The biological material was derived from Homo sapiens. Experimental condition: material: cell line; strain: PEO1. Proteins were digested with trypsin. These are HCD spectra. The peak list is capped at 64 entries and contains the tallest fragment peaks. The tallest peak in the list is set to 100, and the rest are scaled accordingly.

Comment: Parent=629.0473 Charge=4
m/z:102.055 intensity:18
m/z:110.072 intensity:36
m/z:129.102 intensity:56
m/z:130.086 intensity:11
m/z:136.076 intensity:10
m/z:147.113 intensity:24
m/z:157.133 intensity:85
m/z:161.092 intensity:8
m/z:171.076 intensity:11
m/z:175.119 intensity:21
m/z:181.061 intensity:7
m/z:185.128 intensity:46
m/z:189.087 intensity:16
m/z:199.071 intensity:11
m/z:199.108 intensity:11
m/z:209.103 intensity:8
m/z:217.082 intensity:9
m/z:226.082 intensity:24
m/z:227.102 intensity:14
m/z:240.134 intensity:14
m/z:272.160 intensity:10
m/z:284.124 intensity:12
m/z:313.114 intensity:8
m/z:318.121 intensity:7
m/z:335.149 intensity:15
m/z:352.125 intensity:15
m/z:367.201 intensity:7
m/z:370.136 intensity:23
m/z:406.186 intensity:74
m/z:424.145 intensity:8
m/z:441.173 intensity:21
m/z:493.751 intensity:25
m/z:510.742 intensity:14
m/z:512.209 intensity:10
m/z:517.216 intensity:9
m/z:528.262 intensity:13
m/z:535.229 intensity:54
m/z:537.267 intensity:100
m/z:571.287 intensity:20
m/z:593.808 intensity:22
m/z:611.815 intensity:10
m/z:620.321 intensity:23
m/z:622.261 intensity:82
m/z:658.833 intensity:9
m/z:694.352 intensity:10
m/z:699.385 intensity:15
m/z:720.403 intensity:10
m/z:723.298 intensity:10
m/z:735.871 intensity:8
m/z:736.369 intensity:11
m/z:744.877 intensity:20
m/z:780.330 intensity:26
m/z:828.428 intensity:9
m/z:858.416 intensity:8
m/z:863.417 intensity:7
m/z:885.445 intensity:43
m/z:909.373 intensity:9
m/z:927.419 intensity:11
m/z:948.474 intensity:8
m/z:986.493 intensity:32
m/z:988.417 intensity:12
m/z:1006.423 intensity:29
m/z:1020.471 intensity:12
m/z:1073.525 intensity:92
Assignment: ENSGAAEKPVTIHATPEGTSEAC[Carbamidomethyl]R picked at isotope +1
Estimated probability: 0.90
Molecular formula: C102H166N32O40S
Theoretical neutral mass: 2511.1660 Da
From protein: Insulin-like growth factor 2 mRNA-binding protein 2 (IGF2BP2, Q9Y6M1)
Organism: Homo sapiens
Order taken from the database: E1-K8, P9-T15, G18-T19
Ion assignments: 102.055 is a1; 110.072 is immonium H; 175.119 is y1; 226.082 is b2-H2O; 284.124 is internal PEG; 313.114 is b3-H2O; 318.121 is y2-NH3; 335.149 is y2; 370.136 is b4-H2O; 406.186 is y3; 441.173 is b5-H2O; 512.209 is b6-H2O; 517.216 is y4-H2O; 535.229 is y4; 622.261 is y5; 658.833 is b13-H2O^2; 694.352 is b14-H2O^2; 744.877 is b15-H2O^2; 780.330 is y7; 858.416 is b17-NH3^2; 863.417 is y16^2; 909.373 is y8; 988.417 is y9-H2O; 1006.423 is y9